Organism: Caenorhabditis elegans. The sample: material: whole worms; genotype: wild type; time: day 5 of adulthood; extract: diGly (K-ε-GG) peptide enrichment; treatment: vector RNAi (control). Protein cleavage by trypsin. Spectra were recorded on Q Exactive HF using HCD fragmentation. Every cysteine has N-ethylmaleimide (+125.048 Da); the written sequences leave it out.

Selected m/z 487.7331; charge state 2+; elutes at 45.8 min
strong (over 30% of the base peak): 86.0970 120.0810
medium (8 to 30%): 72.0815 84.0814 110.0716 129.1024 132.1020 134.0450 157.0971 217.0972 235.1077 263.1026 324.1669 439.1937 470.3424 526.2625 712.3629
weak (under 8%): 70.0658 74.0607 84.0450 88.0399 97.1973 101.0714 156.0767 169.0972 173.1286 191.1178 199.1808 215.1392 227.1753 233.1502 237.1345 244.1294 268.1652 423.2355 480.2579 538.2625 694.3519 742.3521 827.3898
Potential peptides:
  FDSVHVGVD (99%)
PTMs: none
Formula: C43H63N11O15
Calculated monoisotopic mass: 973.4505 Da
Mass error: +1.2 ppm
Explained intensity: 61%
Protein: 32 kDa GBP (lec-2, Q20684)
Protein positions: 95-103
Taxon: Caenorhabditis elegans
Observed mass: 973.452 Da
Cleavage: one end was not made by the enzyme
Residues the ladder does not order: S3-V4, H5-G7
Explained peaks:
72.0815 imm. V
88.0399 imm. D
110.0716 imm. H
120.0810 imm. F
129.1024 VG-CO internal
134.0450 y1
157.0971 VG internal
235.1077 a2
237.1345 VH internal
263.1026 b2
324.1669 SVH internal
423.2355 SVHV internal
439.1937 DSVH internal
526.2625 y5
694.3519 y7-H2O
712.3629 y7
742.3521 b7
827.3898 y8